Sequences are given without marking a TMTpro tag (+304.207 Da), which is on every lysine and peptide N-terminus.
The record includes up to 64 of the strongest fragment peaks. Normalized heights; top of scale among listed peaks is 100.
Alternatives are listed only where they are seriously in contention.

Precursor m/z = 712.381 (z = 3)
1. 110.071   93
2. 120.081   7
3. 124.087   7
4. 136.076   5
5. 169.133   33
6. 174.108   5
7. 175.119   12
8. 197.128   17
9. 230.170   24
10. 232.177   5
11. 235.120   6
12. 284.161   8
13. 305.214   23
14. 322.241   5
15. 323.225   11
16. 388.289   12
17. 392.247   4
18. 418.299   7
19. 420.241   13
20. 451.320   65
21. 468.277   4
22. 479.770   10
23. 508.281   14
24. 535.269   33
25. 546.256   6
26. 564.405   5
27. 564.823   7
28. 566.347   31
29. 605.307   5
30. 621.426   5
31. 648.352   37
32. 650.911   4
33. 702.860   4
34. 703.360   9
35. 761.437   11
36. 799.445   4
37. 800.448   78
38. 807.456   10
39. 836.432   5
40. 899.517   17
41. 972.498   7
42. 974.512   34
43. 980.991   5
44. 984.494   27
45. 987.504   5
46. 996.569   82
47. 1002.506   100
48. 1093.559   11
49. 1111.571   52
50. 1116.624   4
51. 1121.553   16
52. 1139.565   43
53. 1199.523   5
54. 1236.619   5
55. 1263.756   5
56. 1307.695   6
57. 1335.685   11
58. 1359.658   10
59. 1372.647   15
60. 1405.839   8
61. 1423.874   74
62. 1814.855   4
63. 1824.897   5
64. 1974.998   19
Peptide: DDILN[-17.0265]GSHPVSFDK
P(correct): 70%
Competing matches: none
Precursor neutral mass: 2134.121 Da
Matched peaks:
1. 110.071   93 (immonium H)
2. 120.081   7 (immonium F)
3. 124.087   7 (n/a)
4. 136.076   5 (n/a)
5. 169.133   33 (PV-28 internal)
6. 174.108   5 (n/a)
7. 175.119   12 (n/a)
8. 197.128   17 (PV internal)
9. 230.170   24 (n/a)
10. 232.177   5 (n/a)
11. 235.120   6 (HP internal)
12. 284.161   8 (PVS internal)
13. 305.214   23 (cleaved tag)
14. 322.241   5 (n/a)
15. 323.225   11 (n/a)
16. 388.289   12 (n/a)
17. 392.247   4 (a1)
18. 418.299   7 (n/a)
19. 420.241   13 (b1)
20. 451.320   65 (y1)
21. 468.277   4 (n/a)
22. 479.770   10 (n/a)
23. 508.281   14 (n/a)
24. 535.269   33 (b2)
25. 546.256   6 (PVSFD internal)
26. 564.405   5 (n/a)
27. 564.823   7 (n/a)
28. 566.347   31 (y2)
29. 605.307   5 (n/a)
30. 621.426   5 (n/a)
31. 648.352   37 (b3)
32. 650.911   4 (n/a)
33. 702.860   4 (b11-18^2+)
34. 703.360   9 (n/a)
35. 761.437   11 (b4)
36. 799.445   4 (n/a)
37. 800.448   78 (y4)
38. 807.456   10 (n/a)
39. 836.432   5 (n/a)
40. 899.517   17 (y5)
41. 972.498   7 (n/a)
42. 974.512   34 (a7)
43. 980.991   5 (n/a)
44. 984.494   27 (b7-18)
45. 987.504   5 (n/a)
46. 996.569   82 (y6)
47. 1002.506   100 (b7)
48. 1093.559   11 (n/a)
49. 1111.571   52 (a8)
50. 1116.624   4 (n/a)
51. 1121.553   16 (b8-18)
52. 1139.565   43 (b8)
53. 1199.523   5 (n/a)
54. 1236.619   5 (b9)
55. 1263.756   5 (n/a)
56. 1307.695   6 (a10)
57. 1335.685   11 (b10)
58. 1359.658   10 (n/a)
59. 1372.647   15 (n/a)
60. 1405.839   8 (n/a)
61. 1423.874   74 (n/a)
62. 1814.855   4 (n/a)
63. 1824.897   5 (n/a)
64. 1974.998   19 (n/a)

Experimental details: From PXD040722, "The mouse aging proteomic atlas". The origin of the sample is Mus musculus. Proteomic atlas of aging across eight mouse tissues (aorta, brain, heart, kidney, liver, lung, gastrocnemius muscle, abdominal skin) from male mice aged 6, 15, 24 and 30 months, with 4 biological replicates per age. Whole-tissue lysates and, for five tissues, a low-soluble protein-enriched fraction were analysed with TMT16plex labelling, so each multiplexed run combines all ages. The sample: strain: C57BL/6J; genotype: wild type; mixed in run: ages 6, 15, 24 and 30 months. Proteins were cut into peptides with trypsin. Mass spectrometer used: Orbitrap Fusion Lumos.